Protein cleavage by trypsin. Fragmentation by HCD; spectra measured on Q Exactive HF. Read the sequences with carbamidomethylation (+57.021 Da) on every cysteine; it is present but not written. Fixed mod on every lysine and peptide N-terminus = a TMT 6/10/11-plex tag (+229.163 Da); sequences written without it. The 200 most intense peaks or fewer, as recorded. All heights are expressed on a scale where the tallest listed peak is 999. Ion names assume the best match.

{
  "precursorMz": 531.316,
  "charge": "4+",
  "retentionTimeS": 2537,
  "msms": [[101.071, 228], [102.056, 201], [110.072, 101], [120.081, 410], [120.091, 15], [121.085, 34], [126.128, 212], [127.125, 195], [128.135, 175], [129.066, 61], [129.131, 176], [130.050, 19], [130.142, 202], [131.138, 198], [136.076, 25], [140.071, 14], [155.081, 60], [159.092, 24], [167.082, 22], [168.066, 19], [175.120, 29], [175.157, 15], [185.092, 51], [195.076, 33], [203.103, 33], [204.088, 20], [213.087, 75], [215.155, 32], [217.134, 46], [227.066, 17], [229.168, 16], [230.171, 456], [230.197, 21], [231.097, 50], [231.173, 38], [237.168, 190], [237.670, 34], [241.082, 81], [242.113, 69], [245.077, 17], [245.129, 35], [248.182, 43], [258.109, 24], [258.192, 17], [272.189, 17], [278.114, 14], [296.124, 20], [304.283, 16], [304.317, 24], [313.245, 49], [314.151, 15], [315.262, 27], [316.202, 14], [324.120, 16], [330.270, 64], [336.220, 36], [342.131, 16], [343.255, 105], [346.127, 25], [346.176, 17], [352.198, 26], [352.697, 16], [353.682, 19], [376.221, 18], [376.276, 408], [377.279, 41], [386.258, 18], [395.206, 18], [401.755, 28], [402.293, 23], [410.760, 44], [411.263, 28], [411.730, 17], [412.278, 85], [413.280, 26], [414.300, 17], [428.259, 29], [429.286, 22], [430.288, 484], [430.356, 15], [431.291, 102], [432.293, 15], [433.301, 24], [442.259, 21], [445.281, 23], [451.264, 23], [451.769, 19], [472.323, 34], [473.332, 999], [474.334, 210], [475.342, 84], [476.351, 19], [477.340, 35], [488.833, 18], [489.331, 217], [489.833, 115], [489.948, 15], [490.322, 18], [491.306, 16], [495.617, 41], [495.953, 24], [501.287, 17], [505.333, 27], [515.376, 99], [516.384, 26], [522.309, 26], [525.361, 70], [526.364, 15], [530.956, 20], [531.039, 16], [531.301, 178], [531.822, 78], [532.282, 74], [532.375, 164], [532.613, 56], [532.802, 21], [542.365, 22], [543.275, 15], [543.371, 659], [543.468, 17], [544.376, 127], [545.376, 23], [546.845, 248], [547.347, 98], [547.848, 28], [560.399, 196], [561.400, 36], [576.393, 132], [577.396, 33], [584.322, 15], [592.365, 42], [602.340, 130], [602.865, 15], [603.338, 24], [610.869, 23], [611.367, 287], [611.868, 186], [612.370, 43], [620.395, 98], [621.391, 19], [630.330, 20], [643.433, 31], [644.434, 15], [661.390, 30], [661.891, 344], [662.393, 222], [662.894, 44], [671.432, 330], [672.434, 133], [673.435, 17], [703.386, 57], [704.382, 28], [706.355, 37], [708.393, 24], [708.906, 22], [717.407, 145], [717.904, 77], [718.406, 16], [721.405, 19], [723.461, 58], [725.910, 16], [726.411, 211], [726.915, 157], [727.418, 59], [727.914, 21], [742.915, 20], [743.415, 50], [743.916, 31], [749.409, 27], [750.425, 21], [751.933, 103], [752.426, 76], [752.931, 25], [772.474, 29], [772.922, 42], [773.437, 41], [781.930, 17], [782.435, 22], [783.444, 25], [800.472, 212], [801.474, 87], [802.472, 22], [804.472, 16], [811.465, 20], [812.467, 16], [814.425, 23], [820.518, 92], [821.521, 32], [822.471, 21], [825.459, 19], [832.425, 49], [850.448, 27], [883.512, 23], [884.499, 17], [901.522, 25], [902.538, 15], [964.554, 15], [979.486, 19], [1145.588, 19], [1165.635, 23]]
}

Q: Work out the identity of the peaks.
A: imm(Q) = 101.071; imm(E) = 102.056; imm(F) = 120.081; imm(F) 13C = 121.085; reporter ion = 126.128; reporter ion = 127.125; reporter ion = 128.135; reporter ion = 129.131; reporter ion = 130.142; reporter ion = 131.138; internal-ET-CO = 203.103; internal-ET-H2O = 213.087; internal-FP-CO = 217.134; internal-ED-H2O = 227.066; whole tag = 230.171; internal-ET = 231.097; whole tag 13C = 231.173; y2²⁺ = 237.168; y2²⁺ 13C = 237.670; internal-ED = 245.077; internal-FP = 245.129; internal-QE = 258.109; a1 = 315.262; b1 = 343.255; internal-TED = 346.127; y1 = 376.276; y1 13C = 377.279; a2 = 402.293; b2-H2O = 412.278; b2-H2O 13C = 413.280; b2 = 430.288; b2 13C = 431.291; b2 13C2 = 432.293; y2 = 473.332; y2 13C = 474.334; y2 13C2 = 475.342; internal-KF-CO = 477.340; y4²⁺ = 489.331; y4²⁺ 13C = 489.833; internal-KF = 505.333; a3 = 515.376; a3 13C = 516.384; b3-H2O = 525.361; b3-H2O 13C = 526.364; b3 = 543.371; b3 13C = 544.376; b3 13C2 = 545.376; y5²⁺ = 546.845; y5²⁺ 13C = 547.347; y5²⁺ 13C2 = 547.848; internal-EDK-H2O = 584.322; internal-EDK = 602.340; internal-EDK 13C = 603.338; y6²⁺ = 611.367; y6²⁺ 13C = 611.868; y6²⁺ 13C2 = 612.370; y3 = 620.395; a4 = 643.433; a4 13C = 644.434; y7²⁺ = 661.891; y7²⁺ 13C = 662.393; y7²⁺ 13C2 = 662.894; b4 = 671.432; b4 13C = 672.434; b4 13C2 = 673.435; internal-TEDK = 703.386; y8-H2O²⁺ = 717.407; y8-H2O²⁺ 13C = 717.904; y8-H2O²⁺ 13C2 = 718.406; y8²⁺ = 726.411; y8²⁺ 13C = 726.915; y8²⁺ 13C2 = 727.418; y8²⁺ 13C3 = 727.914; b9-NH3²⁺ = 743.415; b9-NH3²⁺ 13C = 743.916; internal-EDKF = 749.409; b9²⁺ = 751.933; a5 = 772.474; y9-NH3²⁺ = 781.930; y9-NH3²⁺ 13C = 782.435; b5-NH3 = 783.444; b5 = 800.472; b5 13C = 801.474; b5 13C2 = 802.472; b10²⁺ = 825.459; b6-H2O = 883.512; b6-NH3 = 884.499; b6 = 901.522; b8 = 1145.588

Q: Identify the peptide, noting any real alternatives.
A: LSLQETEDKFPK
Confidence: very high
Other possibilities: nothing close

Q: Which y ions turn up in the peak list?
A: y1, y2, y3, y4, y5, y6, y7 and y8.

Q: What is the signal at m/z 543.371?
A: The ion b3 gives the peak at m/z 543.371; it corresponds to the first 3 residues (LSL), charge 1+.

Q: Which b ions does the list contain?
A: b1, b2, b3, b4, b5, b6, b8, b9 and b10.

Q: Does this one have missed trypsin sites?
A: Missed cleavage count: 1; located after K9.